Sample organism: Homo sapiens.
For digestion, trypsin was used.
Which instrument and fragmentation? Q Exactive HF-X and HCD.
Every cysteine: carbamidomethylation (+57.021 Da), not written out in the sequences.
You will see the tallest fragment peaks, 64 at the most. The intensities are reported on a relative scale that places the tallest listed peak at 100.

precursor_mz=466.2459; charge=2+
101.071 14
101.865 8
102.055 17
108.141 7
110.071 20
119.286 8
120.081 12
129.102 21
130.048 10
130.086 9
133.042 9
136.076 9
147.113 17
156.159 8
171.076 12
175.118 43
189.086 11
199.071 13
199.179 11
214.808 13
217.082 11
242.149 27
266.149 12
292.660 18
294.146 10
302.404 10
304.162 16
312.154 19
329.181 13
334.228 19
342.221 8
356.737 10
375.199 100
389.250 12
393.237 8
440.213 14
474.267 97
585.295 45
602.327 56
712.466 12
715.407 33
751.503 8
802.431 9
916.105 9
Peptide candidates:
#1 ESLQVAER (99%)
Chemical formula: C38H66N12O15
Monoisotopic mass: 930.4771 Da
Share of listed intensity explained: 64%
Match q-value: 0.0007
Species: Homo sapiens
Termini: one end was not made by the enzyme
Stretches of unproven order: E1-S2
Interpreted peaks: 101.071 = Q immonium; 102.055 = a1; 175.118 = y1; 189.086 = a2; 199.071 = b2-H2O; 217.082 = b2; 242.149 = int(LQ); 292.660 = y5-H2O++; 304.162 = y2; 312.154 = b3-H2O; 329.181 = int(SLQ); 375.199 = y3; 440.213 = b4-H2O; 474.267 = y4; 585.295 = y5-NH3; 602.327 = y5; 715.407 = y6